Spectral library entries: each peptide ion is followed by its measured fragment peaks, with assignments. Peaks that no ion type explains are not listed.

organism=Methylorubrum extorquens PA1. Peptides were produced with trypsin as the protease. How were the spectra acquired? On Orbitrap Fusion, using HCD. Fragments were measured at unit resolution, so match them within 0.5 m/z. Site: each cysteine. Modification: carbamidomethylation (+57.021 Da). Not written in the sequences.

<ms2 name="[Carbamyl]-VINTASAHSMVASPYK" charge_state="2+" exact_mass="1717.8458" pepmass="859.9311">
<x>143.01 256.13 370.44 407.17 410.46 453.23 471.37 494.28 524.23 624.89 629.68 675.68 732.49 788.94 851.07 1019.64 1020.57 1090.67 1177.75 1248.55 1295.62 1349.80</x>
<h>37.02 30.20 22.62 50.31 27.38 28.48 29.82 50.70 53.83 36.92 24.18 30.93 100.00 75.57 65.34 75.78 30.01 55.85 71.47 38.38 22.89 45.69</h>
<assignment>"b1" "b2" "b3" "y3" "b8-18(2+)" "b4-18" "b4" "y4" "b5-18" "y12(2+)" "b6" "y13(2+)" "y14(2+)" "y15(2+)" "prec-18(2+)" "y9" "y9 13C" "y10" "y11" "y12" "b13-17" "y13"</assignment>
</ms2>
Probability: 0.90